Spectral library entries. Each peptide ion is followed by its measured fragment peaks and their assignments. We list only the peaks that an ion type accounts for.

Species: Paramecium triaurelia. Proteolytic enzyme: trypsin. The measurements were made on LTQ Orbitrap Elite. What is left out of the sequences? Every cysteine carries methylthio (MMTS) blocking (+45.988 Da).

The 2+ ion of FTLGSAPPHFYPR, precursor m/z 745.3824
(120.0811, 128) imm(F)
(187.1440, 35) internal-TL-CO
(215.1378, 32) internal-TL
(221.1287, 200) a2
(231.1131, 176) b2-H2O
(249.1236, 227) b2
(272.1729, 105) y2
(329.1819, 21) internal-LGSA
(344.1953, 105) b3-H2O
(419.2309, 36) b4
(435.2353, 87) y3
(457.2381, 167) y7 2+
(488.2515, 38) b5-H2O
(549.3045, 34) a6
(559.2886, 97) b6-H2O
(577.2994, 33) b6
(582.3038, 73) y4
(621.3255, 65) y11 2+
(719.3644, 36) y5
(816.4163, 170) y6
(896.4445, 29) y7-NH3
(913.4688, 999) y7
(984.5059, 191) y8
(1071.5391, 176) y9
(1128.5586, 465) y10
(1218.5907, 25) b11
(1241.6443, 236) y11
Est. probability: 0.99

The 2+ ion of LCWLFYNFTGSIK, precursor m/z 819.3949
(120.0801, 56) imm(F)
(136.0752, 44) imm(Y)
(147.1125, 32) y1
(159.0911, 626) imm(W)
(235.0928, 134) a2
(261.1579, 46) internal-LF
(263.0885, 114) b2
(272.1750, 176) internal-WL-CO
(300.1696, 95) internal-WL
(308.0869, 36) internal-CW-CO
(336.0829, 124) internal-CW
(347.2296, 24) y3
(447.2368, 30) internal-WLF
(449.1667, 465) b3
(505.2979, 104) y5
(562.2484, 69) b4
(596.2356, 27) internal-CWLF
(652.3641, 109) y6
(766.4122, 195) y7
(912.4435, 42) y8-NH3
(929.4730, 553) y8
(1058.5278, 51) y9-H2O
(1076.5413, 999) y9
(1171.6163, 23) y10-H2O
(1189.6245, 432) y10
(1375.7095, 136) y11
(1524.7045, 36) y12
Est. probability: 0.99